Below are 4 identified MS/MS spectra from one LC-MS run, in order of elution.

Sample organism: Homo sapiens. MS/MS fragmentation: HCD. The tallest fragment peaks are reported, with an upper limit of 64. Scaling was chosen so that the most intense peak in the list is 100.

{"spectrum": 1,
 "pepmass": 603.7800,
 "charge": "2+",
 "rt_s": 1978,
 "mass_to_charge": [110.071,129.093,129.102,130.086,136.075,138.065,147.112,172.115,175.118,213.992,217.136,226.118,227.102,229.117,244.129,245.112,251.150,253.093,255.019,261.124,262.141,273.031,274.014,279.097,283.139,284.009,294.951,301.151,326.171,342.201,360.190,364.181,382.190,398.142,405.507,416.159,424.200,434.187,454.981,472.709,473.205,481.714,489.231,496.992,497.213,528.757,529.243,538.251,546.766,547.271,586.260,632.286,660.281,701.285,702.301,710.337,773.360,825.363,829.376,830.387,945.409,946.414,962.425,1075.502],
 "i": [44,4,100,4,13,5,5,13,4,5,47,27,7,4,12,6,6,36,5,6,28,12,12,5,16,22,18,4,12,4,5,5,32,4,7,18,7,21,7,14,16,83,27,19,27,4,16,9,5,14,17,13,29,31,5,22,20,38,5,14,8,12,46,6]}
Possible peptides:
#1 MLHDYIGDKD	0.90
Mods: none
Calculated monoisotopic mass: 1205.5387 Da
Bonds covered: 8 of 9
Residues the ladder does not order: K9-D10
Fragment annotation: y2 = 262.141; y4 = 434.187; y5 = 547.271; y6 = 710.337; y7 = 825.363; y8 = 962.425; y8^2 = 481.714; y9 = 1075.502; y9^2 = 538.251; b3 = 382.190; b4 = 497.213; b5 = 660.281; b6 = 773.360; b7 = 830.387; b8 = 945.409; b8^2 = 473.205; y2-H2O = 244.129; y2-NH3 = 245.112; y8-H2O^2 = 472.709; y9-H2O^2 = 529.243; b3-H2O = 364.181; a2 = 217.136; a5 = 632.286; int(LH) = 251.150; int(HD) = 253.093; int(DY) = 279.097; int(GDK) = 301.151; int(HDY) = 416.159; Imm-H = 110.071; Imm-Y = 136.075

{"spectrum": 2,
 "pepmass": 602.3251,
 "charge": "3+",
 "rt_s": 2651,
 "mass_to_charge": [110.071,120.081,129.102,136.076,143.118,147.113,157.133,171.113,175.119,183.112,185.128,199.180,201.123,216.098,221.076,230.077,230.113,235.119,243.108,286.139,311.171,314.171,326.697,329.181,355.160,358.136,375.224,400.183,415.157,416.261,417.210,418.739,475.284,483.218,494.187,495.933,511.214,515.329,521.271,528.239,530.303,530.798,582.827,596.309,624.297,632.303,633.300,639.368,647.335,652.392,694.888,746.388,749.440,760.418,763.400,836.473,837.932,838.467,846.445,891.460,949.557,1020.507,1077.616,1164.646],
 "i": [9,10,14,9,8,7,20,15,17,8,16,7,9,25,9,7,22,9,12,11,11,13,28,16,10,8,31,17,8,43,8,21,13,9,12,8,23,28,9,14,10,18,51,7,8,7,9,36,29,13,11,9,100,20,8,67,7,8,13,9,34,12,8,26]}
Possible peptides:
#1 LGDNQLSQLSPHVGALR	0.99
Mods: none
Calculated monoisotopic mass: 1803.9591 Da
Bonds covered: 14 of 16
Residues the ladder does not order: G14-L16
Fragment annotation: y1 = 175.119; y4 = 416.261; y5 = 515.329; y6 = 652.392; y6^2 = 326.697; y7 = 749.440; y7^2 = 375.224; y8 = 836.473; y8^2 = 418.739; y9 = 949.557; y9^2 = 475.284; y10 = 1077.616; y11 = 1164.646; y11^2 = 582.827; y12^2 = 639.368; y14^2 = 760.418; y16^2 = 846.445; b2 = 171.113; b3 = 286.139; b4 = 400.183; b5 = 528.239; y10-H2O^2 = 530.303; y10-NH3^2 = 530.798; y13-NH3^2 = 694.888; y16-NH3^2 = 837.932; b5-NH3 = 511.214; b6-NH3 = 624.297; a2 = 143.118; int(AL-CO) = 157.133; int(LS-H2O) = 183.112; int(AL) = 185.128; int(LS) = 201.123; int(SQ) = 216.098; int(DN) = 230.077; int(PH) = 235.119; int(NQ) = 243.108; int(QLS-H2O) = 311.171; int(QLS) = 329.181; int(DNQ) = 358.136; int(GDNQ) = 415.157; Imm-H = 110.071

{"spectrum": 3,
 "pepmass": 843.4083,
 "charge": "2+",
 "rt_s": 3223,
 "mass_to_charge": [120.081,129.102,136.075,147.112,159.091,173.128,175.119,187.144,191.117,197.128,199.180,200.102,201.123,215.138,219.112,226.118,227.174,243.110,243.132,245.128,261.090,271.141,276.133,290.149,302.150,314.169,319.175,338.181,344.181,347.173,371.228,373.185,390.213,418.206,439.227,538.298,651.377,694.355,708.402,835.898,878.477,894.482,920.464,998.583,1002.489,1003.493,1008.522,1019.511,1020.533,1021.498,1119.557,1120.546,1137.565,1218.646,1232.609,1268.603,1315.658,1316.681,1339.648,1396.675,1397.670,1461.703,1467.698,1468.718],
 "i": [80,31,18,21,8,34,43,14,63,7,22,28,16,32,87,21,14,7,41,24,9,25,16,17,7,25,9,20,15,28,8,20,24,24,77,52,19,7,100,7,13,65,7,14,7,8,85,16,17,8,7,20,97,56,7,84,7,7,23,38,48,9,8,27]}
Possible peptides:
#1 FAAGAMENWGLVTYR	0.99
Mods: none
Calculated monoisotopic mass: 1684.8032 Da
Bonds covered: 13 of 14
Residues the ladder does not order: F1-A2
Fragment annotation: y1 = 175.119; y2 = 338.181; y3 = 439.227; y4 = 538.298; y5 = 651.377; y6 = 708.402; y7 = 894.482; y8 = 1008.522; y9 = 1137.565; y10 = 1268.603; y11 = 1339.648; y12 = 1396.675; y13 = 1467.698; b2 = 219.112; b3 = 290.149; b4 = 347.173; b5 = 418.206; y9-H2O = 1119.557; y9-NH3 = 1120.546; a2 = 191.117; a4 = 319.175; a5 = 390.213; int(VT-CO) = 173.128; int(AAG) = 200.102; int(VT) = 201.123; int(ME) = 261.090; int(AAGA) = 271.141; int(GLVT) = 371.228; Imm-F = 120.081; Imm-Y = 136.075; Imm-W = 159.091; y12 iso1 = 1397.670

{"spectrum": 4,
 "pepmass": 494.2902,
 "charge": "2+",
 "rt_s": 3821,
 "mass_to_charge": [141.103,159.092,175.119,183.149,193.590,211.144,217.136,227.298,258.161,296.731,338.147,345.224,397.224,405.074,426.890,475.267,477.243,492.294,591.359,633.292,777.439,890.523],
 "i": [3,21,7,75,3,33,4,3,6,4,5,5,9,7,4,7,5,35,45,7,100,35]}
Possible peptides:
#1 PLWVFGLR	0.99
Mods: none
Calculated monoisotopic mass: 986.5702 Da
Bonds covered: 6 of 7
Residues the ladder does not order: G6-L7
Fragment annotation: y1 = 175.119; y3 = 345.224; y4 = 492.294; y5 = 591.359; y6 = 777.439; y7 = 890.523; b2 = 211.144; b3 = 397.224; y4-NH3 = 475.267; a2 = 183.149; Imm-W = 159.092